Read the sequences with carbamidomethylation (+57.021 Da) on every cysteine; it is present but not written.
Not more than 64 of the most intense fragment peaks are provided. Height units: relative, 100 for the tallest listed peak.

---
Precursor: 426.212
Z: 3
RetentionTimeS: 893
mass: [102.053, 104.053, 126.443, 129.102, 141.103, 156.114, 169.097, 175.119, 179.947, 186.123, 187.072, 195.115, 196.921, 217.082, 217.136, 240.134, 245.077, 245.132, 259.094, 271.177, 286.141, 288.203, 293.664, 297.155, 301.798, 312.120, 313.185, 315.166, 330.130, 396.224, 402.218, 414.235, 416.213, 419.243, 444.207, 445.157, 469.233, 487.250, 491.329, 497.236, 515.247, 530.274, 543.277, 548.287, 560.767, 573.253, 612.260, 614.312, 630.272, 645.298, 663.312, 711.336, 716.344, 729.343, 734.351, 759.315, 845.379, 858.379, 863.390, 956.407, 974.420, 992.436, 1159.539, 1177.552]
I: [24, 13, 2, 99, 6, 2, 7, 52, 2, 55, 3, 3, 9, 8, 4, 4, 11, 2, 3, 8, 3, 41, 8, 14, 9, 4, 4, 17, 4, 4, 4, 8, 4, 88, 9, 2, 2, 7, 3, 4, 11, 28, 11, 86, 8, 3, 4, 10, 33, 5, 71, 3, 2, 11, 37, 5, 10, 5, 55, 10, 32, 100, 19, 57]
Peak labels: 992.44 (y8) | 129.10 (a2) | 419.24 (y3) | 548.29 (y4) | 663.31 (y5) | 1177.55 (y10) | 186.12 (int(GK)) | 863.39 (y7) | 175.12 (y1) | 288.20 (y2) | 734.35 (y6) | 974.42 (y8-H2O) | 530.27 (y4-H2O) | 1159.54 (y10-H2O) | 315.17 (int(GKE)) | 297.16 (int(GKE-H2O)) | 104.05 (imm(M)) | 729.34 (b7) | 245.08 (int(DE)) | 543.28 (b5) | 614.31 (b6) | 845.38 (y7-H2O) | 444.21 (int(GKEE)) | 217.08 (int(DE-CO)) | 560.77 (y9++) | 271.18 (y2-NH3) | 414.24 (b4) | 858.38 (b8) | 645.30 (y5-H2O) | 217.14 (int(MI-CO)) | 396.22 (b4-H2O) | 402.22 (y3-NH3) | 312.12 (int(EEA-H2O)) | 330.13 (int(EEA)) | 711.34 (b7-H2O) | 187.07 (int(AD)) | 259.09 (int(EE)) | 716.34 (y6-H2O) | 445.16 (int(EEAD)) | 245.13 (int(MI))
Proposed peptide: VGKEEADEMIR (confidence 0.99)
Explained intensity: 85% | Stretches of unproven order: none

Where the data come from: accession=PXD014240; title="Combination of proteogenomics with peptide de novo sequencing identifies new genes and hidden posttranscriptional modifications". The sample under study is from Sordaria macrospora. Conditions of this sample: strain: R19027 (wild type); genotype: wild type; genome: PRJNA391581; material: mycelium; time: 7 days; medium: BMM liquid medium; method: trypsin digestion, pH 8. Enzyme: trypsin.